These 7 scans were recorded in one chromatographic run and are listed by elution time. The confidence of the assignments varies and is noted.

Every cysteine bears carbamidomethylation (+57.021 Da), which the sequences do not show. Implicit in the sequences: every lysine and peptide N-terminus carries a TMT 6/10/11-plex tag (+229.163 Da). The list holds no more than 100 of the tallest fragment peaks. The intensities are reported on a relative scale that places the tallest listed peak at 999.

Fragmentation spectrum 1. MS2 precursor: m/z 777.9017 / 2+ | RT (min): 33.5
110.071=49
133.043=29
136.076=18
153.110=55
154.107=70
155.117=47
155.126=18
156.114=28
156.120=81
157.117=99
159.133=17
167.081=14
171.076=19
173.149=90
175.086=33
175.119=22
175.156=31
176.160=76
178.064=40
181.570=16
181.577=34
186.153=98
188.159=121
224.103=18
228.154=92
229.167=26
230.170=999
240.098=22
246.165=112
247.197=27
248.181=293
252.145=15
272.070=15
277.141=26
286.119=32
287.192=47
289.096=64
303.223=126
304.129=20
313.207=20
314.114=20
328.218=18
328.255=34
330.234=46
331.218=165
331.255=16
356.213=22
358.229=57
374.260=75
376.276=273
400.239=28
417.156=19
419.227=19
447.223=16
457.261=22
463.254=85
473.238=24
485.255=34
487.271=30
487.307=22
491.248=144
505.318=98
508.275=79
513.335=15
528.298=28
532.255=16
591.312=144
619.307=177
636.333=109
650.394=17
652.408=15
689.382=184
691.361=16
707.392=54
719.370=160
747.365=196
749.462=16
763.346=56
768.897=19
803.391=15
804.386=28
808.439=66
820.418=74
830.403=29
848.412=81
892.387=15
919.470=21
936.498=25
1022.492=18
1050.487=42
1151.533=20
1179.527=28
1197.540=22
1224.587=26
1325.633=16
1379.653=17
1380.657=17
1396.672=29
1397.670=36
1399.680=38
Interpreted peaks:
376.276,y1 +K
505.318,y2 +E
707.392,y3 +W[Oxidation]
808.439,y4 +T
936.498,y5 +Q
1224.587,y7 +CQ
331.218,b1 +T
491.248,b2 +C
619.307,b3 +Q
747.365,b4 +Q
848.412,b5 +T
1050.487,b6 +W[Oxidation]
1179.527,b7 +E
487.307,y2-H2O
689.382,y3-H2O
919.470,y5-NH3
473.238,b2-H2O
830.403,b5-H2O
303.223,a1
463.254,a2
591.312,a3
719.370,a4
820.418,a5
1022.492,a6
1151.533,a7
768.897,parent-H2O^2
417.156,int. CQQ
133.043,imm. C(cam)
230.170,cleaved tag
Candidates, best first:
* TCQQTW[Oxidation]EK: 90%
Precursor error: -1.6 ppm
Intensity explained: 53%
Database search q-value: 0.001
Organism: Mus musculus

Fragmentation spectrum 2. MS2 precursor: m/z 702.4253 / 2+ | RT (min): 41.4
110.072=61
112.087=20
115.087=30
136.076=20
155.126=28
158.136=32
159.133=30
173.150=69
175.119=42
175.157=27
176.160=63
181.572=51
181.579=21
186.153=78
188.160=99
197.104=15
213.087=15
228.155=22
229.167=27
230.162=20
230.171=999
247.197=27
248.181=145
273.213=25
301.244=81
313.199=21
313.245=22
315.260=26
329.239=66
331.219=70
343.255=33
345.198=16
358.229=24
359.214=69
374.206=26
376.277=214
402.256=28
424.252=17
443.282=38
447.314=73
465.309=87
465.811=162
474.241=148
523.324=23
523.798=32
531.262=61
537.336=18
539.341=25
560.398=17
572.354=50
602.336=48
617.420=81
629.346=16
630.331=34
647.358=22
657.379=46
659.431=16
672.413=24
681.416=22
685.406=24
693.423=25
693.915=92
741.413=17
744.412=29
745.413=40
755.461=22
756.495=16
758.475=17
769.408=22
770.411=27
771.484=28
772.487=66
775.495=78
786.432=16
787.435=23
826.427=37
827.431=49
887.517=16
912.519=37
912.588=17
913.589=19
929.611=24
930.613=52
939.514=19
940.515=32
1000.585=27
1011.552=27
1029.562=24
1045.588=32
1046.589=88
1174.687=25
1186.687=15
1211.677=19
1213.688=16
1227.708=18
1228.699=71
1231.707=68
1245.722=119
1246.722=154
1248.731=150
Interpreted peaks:
376.277,y1 +K
447.314,y2 +A
560.398,y3 +L
617.420,y4 +G
929.611,y7 +GVR
465.309,y7^2
359.214,b1 +E
474.241,b2 +D
531.262,b3 +G
630.331,b4 +V
786.432,b5 +R
756.495,y5-NH3
912.588,y7-NH3
769.408,b5-NH3
826.427,b6-NH3
939.514,b7-NH3
331.219,a1
602.336,a4
112.087,imm. R-NH3
230.171,cleaved tag
465.811,y7^2+i
770.411,b5-NH3+i
787.435,b5+i
827.431,b6-NH3+i
913.589,y7-NH3+i
930.613,y7+i
940.515,b7-NH3+i
Candidates, best first:
* EDGVRGLAK picked at isotope +1: 99%
Intensity explained: 45%
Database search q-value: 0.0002
Organism: Mus musculus

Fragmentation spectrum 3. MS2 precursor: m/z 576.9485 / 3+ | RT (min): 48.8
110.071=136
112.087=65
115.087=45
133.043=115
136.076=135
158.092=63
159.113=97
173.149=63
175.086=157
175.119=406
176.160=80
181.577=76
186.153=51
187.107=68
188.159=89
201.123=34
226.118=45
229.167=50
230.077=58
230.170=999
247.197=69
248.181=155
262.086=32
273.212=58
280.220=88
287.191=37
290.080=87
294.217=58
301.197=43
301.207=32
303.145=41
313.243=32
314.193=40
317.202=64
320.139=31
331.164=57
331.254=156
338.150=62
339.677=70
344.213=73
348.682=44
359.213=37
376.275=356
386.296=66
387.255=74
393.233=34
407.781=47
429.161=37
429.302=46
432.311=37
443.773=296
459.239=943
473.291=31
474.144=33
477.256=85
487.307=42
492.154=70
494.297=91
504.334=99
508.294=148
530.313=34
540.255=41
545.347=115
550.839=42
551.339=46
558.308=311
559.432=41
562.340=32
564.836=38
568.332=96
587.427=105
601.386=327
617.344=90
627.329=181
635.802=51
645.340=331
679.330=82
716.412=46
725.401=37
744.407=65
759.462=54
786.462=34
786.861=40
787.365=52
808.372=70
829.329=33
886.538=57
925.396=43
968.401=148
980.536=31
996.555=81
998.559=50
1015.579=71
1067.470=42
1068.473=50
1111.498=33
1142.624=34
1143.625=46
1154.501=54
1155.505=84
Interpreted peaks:
175.119,y1 +R
348.682,y4^2 +W[Oxidation]YR
635.802,y9^2
287.191,b1 +G
344.213,b2 +G
459.239,b3 +D
558.308,b4 +V
645.340,b5 +S
744.407,b6 +V
158.092,y1-NH3
314.193,y2-NH3
477.256,y3-NH3
679.330,y4-NH3
808.372,y5-NH3
968.401,y6-NH3
1067.470,y7-NH3
1154.501,y8-NH3
627.329,b5-H2O
530.313,a4
617.344,a5
716.412,a6
474.144,int. CEW[Oxidation]-H2O
492.154,int. CEW[Oxidation]
112.087,imm. R-NH3
133.043,imm. C(cam)
136.076,imm. Y
230.170,cleaved tag
1068.473,y7-NH3+i
Candidates, best first:
* GGDVSVCEW[Oxidation]YRR: 75%

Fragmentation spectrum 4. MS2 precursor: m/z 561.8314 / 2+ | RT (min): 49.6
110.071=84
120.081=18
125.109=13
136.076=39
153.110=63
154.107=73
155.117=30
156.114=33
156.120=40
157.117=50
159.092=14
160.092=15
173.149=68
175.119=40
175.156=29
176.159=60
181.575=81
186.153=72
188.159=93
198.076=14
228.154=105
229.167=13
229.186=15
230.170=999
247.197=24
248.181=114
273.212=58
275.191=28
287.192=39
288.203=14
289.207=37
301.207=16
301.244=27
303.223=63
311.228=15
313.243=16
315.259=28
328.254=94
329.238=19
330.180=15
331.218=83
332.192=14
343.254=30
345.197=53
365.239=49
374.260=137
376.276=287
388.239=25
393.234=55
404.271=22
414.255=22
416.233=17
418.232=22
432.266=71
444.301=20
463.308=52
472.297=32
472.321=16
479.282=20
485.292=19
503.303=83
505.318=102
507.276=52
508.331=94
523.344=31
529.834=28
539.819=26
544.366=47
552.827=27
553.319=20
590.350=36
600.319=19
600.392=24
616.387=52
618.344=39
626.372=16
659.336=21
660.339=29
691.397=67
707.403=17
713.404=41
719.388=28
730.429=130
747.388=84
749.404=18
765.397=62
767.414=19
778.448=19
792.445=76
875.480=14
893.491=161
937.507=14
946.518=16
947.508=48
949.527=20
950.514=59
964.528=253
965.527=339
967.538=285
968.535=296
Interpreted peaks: none
Candidates, best first: none found

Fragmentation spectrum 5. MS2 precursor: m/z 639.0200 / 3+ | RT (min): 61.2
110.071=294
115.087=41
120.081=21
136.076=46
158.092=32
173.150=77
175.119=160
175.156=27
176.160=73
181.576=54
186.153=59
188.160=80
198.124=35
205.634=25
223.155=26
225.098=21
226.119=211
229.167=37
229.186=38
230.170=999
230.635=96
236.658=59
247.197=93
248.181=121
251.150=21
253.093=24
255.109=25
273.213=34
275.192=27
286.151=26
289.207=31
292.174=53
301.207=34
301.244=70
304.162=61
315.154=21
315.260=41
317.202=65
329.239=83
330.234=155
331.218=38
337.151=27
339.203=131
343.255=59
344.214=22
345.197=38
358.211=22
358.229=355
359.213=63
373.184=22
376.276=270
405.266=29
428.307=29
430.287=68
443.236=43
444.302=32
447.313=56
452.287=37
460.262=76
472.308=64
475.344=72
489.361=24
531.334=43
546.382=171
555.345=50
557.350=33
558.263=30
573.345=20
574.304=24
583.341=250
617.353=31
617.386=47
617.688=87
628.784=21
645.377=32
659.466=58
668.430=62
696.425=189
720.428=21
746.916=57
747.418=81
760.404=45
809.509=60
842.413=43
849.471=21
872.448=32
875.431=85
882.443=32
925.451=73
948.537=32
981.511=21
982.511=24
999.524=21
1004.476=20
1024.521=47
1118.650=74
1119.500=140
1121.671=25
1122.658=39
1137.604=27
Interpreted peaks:
175.119,y1 +R
304.162,y2 +E
460.262,y3 +R
230.635,y3^2
358.229,b1 +Q
583.341,b3 +PQ
696.425,b4 +L
809.509,b5 +I
158.092,y1-NH3
286.151,y2-H2O
443.236,y3-NH3
558.263,y4-NH3
842.413,y7-NH3
330.234,a1
555.345,a3
668.430,a4
617.353,parent-CH4SO^3
339.203,int. PQL
452.287,int. PQLI
230.170,cleaved tag
617.688,parent-CH4SO^3+i
Candidates, best first:
* QPQLIVM[Oxidation]GNLDRER picked at isotope +1: 99%
Intensity explained: 41%
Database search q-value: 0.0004
Organism: Mus musculus

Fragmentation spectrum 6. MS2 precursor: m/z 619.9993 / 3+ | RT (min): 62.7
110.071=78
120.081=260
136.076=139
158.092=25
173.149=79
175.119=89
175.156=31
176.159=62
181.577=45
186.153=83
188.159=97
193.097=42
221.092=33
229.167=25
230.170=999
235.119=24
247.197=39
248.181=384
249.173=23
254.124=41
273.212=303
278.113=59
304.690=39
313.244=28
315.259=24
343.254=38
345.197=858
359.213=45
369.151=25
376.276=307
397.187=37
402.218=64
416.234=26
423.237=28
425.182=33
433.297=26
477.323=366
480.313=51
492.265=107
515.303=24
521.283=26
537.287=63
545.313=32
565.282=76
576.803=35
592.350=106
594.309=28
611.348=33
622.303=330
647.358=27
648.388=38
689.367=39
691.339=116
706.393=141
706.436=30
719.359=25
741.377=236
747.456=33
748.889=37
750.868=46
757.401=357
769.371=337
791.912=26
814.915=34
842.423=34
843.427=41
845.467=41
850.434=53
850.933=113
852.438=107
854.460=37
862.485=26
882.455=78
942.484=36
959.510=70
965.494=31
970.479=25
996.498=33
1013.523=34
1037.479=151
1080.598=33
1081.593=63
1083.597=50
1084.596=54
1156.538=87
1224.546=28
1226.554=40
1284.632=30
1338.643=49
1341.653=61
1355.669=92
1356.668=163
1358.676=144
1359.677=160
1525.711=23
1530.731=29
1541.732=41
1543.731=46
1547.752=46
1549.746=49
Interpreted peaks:
376.276,y1 +K
477.323,y2 +T
592.350,y3 +D
706.393,y4 +N
545.313,y7^2 +INR
647.358,y9^2 +GF
757.401,y11^2 +GY
345.197,b1 +N[Deamidated]
402.218,b2 +G
565.282,b3 +Y
622.303,b4 +G
769.371,b5 +F
882.455,b6 +I
996.498,b7 +N
576.803,b8^2 +R
691.339,b10^2 +ND
689.367,y4-NH3
845.467,y5-NH3
423.237,y5-NH3^2
959.510,y6-NH3
748.889,y11-NH3^2
537.287,a3
594.309,a4
741.377,a5
854.460,a6
193.097,int. GY-CO
221.092,int. GY
278.113,int. GYG
425.182,int. GYGF
120.081,imm. F
136.076,imm. Y
230.170,cleaved tag
Candidates, best first:
* N[Deamidated]GYGFINRNDTK: 99%
Precursor error: -1.4 ppm
Intensity explained: 57%
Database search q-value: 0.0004

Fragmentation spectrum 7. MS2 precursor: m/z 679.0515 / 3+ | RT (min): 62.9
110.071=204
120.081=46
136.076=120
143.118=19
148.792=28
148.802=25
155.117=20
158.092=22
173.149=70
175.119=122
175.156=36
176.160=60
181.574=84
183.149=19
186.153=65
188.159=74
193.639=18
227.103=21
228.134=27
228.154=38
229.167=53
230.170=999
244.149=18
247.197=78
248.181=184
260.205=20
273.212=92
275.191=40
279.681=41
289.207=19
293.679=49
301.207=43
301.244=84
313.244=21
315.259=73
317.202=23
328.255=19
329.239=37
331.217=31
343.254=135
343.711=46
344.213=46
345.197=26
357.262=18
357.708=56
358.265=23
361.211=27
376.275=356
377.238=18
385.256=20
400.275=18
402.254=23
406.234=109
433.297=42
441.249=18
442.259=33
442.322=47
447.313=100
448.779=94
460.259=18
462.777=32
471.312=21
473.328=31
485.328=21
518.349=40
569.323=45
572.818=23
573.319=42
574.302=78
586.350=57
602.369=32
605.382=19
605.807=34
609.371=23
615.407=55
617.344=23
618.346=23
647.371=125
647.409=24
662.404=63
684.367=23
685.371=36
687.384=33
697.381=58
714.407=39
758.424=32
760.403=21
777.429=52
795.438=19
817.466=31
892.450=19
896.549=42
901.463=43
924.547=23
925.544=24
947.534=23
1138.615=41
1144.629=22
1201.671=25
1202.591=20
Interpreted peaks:
376.275,y1 +K
447.313,y2 +A
518.349,y3 +A
605.382,y4 +S
662.404,y5 +G
777.429,y6 +D
947.534,y8 +GL
193.639,b1^2 +R
586.350,b3 +AE
293.679,b3^2
714.407,b4 +Q
357.708,b4^2
406.234,b5^2 +P
924.547,b6 +L
462.777,b6^2
1144.629,b8 +YG
572.818,b8^2
358.265,y1-H2O
760.403,y6-NH3
569.323,b3-NH3
697.381,b4-NH3
896.549,a6
136.076,imm. Y
230.170,cleaved tag
573.319,b8^2+i
925.544,b6+i
Candidates, best first:
* RAEQPLYGLDGSAAK picked at isotope +1: 99%
Intensity explained: 43%
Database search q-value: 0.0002
Organism: Mus musculus

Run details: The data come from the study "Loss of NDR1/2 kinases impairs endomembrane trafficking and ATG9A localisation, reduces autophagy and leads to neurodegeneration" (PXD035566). Source organism: Mus musculus. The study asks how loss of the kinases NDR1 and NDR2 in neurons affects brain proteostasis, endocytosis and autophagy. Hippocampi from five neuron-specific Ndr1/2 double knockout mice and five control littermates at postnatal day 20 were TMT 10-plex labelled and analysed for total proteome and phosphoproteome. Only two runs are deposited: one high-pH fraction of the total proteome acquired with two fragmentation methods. Hippocampus lysis, trypsin digestion, TMT 10-plex labelling, pooling, C18 cleanup, sequential TiO2/Fe-NTA phosphoenrichment (flow-through for total proteome), high-pH reversed-phase fractionation; DDA on Orbitrap Eclipse with HCD MS2 or SPS MS3. Sample conditions: strain: C57BL/6J background; material: hippocampus; time: postnatal day 20; extract: total proteome (phospho-enrichment flow-through), high-pH reversed-phase fraction; tmt mix: 5 control and 5 Ndr1/2 double knockout hippocampi; fraction: high-pH fraction 4. The enzyme used for digestion was trypsin. Acquisition details: instrument Orbitrap Eclipse, fragmentation HCD.